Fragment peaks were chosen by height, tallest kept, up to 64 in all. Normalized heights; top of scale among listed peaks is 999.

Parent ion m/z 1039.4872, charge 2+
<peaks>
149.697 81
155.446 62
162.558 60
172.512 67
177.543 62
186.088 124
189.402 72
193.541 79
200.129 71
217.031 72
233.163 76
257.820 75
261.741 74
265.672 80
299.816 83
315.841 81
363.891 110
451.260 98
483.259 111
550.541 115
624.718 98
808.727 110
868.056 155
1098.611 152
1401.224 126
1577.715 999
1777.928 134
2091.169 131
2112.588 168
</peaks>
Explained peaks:
b2 186.088
b5-H2O 483.259
y14 1577.715
Proposed peptide: GQTTLPFRPVTQEEDDSAS (0.60); something else (0.40)
Precursor neutral mass: 2076.960 Da

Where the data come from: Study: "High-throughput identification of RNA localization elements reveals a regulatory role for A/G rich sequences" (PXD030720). Organism of origin: Mus musculus. Sample details: material: RNA pull-down eluate from differentiated neuronal cell lysate; extract: desthiobiotinylated RNA affinity purification. Digested with trypsin. Data acquired on Q Exactive HF. Fragment m/z values are singly charged equivalents where a charge could be assigned, and as recorded otherwise.